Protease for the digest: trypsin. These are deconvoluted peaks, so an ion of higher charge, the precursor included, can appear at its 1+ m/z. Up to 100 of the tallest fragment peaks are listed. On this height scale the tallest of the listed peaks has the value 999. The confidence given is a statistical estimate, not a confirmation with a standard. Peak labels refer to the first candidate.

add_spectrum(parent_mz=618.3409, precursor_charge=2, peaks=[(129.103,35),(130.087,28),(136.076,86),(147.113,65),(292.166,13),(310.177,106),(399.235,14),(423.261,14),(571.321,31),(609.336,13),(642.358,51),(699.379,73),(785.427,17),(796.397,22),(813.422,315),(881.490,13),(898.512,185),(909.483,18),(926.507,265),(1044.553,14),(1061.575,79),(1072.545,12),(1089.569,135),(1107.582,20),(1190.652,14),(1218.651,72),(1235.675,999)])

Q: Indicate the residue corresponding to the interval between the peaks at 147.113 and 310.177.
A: The step is 163.064; tyrosine (Y) has residue mass 163.063 and matches it.

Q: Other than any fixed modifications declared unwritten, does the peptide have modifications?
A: No.

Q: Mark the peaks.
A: 147.11 [y(1) +K]; 310.18 [y(2) +Y]; 423.26 [y(3) +L]; 399.24 [b(3) +RIE]; 571.32 [b(5) +TA]; 642.36 [b(6) +A]; 699.38 [b(7) +G]; 813.42 [b(8) +N]; 926.51 [b(9) +L]; 1089.57 [b(10) +Y]; 129.10 [y(1)-H2O]; 130.09 [y(1)-NH3]; 292.17 [y(2)-H2O]; 796.40 [b(8)-NH3]; 909.48 [b(9)-NH3]; 1072.55 [b(10)-NH3]; 785.43 [a(8)]; 898.51 [a(9)]; 1061.58 [a(10)]; 609.34 [precursor-H2O 2+]; 1235.68 [precursor]; 136.08 [immonium Y]

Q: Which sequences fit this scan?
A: RIETAAGNLYK
How sure: very strong

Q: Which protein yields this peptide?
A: Pyruvate dehydrogenase E1 component subunit alpha (LOC113499844, A0A7E5W6S4, Trichoplusia ni), residues 77 to 87.

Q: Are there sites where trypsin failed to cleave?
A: The peptide has 1, after R1.

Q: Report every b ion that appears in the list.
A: b3, b5, b6, b7, b8, b9 and b10.